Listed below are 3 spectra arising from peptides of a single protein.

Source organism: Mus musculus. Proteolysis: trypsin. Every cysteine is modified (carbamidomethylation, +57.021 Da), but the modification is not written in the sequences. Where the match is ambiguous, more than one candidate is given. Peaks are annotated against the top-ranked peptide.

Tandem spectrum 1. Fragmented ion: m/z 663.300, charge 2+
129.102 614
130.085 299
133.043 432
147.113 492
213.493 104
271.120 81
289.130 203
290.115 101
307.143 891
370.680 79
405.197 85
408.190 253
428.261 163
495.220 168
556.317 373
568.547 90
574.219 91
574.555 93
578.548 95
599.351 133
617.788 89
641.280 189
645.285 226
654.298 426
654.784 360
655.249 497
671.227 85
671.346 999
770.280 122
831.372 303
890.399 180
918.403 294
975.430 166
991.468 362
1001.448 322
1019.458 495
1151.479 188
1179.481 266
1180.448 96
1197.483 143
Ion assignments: 147.113 is y1, 307.143 is y2, 408.190 is y3, 495.220 is y4, 655.249 is y5, 770.280 is y6, 428.261 is b4, 556.317 is b5, 671.346 is b6, 831.372 is b7, 918.403 is b8, 1019.458 is b9, 1179.481 is b10, 129.102 is y1-H2O, 130.085 is y1-NH3, 289.130 is y2-H2O, 290.115 is y2-NH3, 1151.479 is y10-H2O, 1001.448 is b9-H2O, 654.298 is p-H2O²⁺, 654.784 is p-NH3²⁺, 133.043 is immonium C(cam)
Matches:
#1 RGTIQDCSTCK: 99%

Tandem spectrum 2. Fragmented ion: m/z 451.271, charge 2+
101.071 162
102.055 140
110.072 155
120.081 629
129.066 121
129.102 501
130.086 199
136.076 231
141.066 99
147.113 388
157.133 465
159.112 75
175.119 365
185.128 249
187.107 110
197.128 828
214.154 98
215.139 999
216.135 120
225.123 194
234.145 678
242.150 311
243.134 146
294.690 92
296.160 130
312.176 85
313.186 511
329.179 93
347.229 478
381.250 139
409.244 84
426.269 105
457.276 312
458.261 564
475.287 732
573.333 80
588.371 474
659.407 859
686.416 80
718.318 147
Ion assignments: 147.113 is y1, 234.145 is y2, 347.229 is y3, 475.287 is y4, 588.371 is y5, 294.690 is y5²⁺, 659.407 is y6, 243.134 is b2, 129.102 is y1-H2O, 130.086 is y1-NH3, 216.135 is y2-H2O, 457.276 is y4-H2O, 458.261 is y4-NH3, 225.123 is b2-H2O, 296.160 is b3-H2O, 409.244 is b4-H2O, 102.055 is a1, 215.139 is a2, 157.133 is internal LA-CO, 185.128 is internal LA, 214.154 is internal IQ-CO, 242.150 is internal IQ, 313.186 is internal AIQ, 329.179 is internal QIS, 426.269 is internal LAIQ, 101.071 is immonium Q
Matches:
#1 ELAIQISK: 99%

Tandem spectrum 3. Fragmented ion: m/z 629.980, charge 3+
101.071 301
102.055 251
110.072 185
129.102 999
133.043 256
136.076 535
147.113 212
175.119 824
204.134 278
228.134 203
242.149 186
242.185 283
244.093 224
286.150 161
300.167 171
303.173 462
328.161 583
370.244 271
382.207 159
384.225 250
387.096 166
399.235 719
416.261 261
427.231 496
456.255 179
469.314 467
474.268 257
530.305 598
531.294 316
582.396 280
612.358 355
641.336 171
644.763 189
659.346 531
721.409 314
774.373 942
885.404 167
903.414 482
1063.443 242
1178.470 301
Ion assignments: 175.119 is y1, 303.173 is y2, 416.261 is y3, 530.305 is y4, 659.346 is y5, 774.373 is y6, 903.414 is y7, 1063.443 is y8, 1178.470 is y9, 242.185 is b2, 370.244 is b3, 469.314 is b4, 582.396 is b5, 286.150 is y2-NH3, 399.235 is y3-NH3, 641.336 is y5-H2O, 885.404 is y7-H2O, 644.763 is y10-H2O²⁺, 228.134 is internal QV, 242.149 is internal IQ, 244.093 is internal QD, 101.071 is immonium Q, 102.055 is immonium E, 133.043 is immonium C(cam)
Matches:
#1 LKQVIQDCEDENIQR: 99%

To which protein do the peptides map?
Integrin alpha-1 (Itga1, Q3V3R4).

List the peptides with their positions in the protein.
LKQVIQDCEDENIQR (290-304), RGTIQDCSTCK (1056-1066), ELAIQISK (1126-1133).

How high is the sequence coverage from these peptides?
They cover 34 of 1179 residues (3%).